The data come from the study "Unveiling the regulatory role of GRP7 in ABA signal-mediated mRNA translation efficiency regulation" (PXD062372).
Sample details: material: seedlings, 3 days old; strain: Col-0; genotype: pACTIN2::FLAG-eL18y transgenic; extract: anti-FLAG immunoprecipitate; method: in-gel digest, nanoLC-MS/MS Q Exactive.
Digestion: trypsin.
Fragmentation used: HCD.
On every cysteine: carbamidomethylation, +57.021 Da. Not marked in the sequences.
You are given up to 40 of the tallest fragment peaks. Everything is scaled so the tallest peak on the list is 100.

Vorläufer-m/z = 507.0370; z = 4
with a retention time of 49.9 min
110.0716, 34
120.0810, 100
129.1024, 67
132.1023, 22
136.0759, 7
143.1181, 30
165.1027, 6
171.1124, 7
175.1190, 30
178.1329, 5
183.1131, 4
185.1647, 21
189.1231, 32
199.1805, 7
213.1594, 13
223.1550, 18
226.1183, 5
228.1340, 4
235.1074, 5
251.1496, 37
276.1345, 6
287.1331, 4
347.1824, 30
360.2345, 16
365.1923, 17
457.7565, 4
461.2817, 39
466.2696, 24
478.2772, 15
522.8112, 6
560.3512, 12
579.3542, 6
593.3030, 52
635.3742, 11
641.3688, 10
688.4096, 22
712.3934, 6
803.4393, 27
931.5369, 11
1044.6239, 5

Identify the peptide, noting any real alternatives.
HLNLDFQLIKDQVTGKR
Confidence: 99%

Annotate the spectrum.
F immonium 120.0810, b5 593.3030, y4 461.2817, b2 251.1496, H immonium 110.0716, b3-18 347.1824, y1 175.1190, y7 803.4393, y8^2+ 466.2696, y6 688.4096, a2 223.1550, b3 365.1923, y3 360.2345, b4 478.2772, y5 560.3512, y8 931.5369, y10^2+ 579.3542, internal FQ 276.1345, y9^2+ 522.8112, y9 1044.6239, internal LN 228.1340, y8-17^2+ 457.7565

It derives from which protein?
Large ribosomal subunit protein uL6x (RPL9D, Q9SZX9), residues 40 to 56; number of other genes with the same peptide: 2.

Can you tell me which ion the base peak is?
The ion at m/z 120.0810 is F immonium, corresponding to the immonium ion of phenylalanine.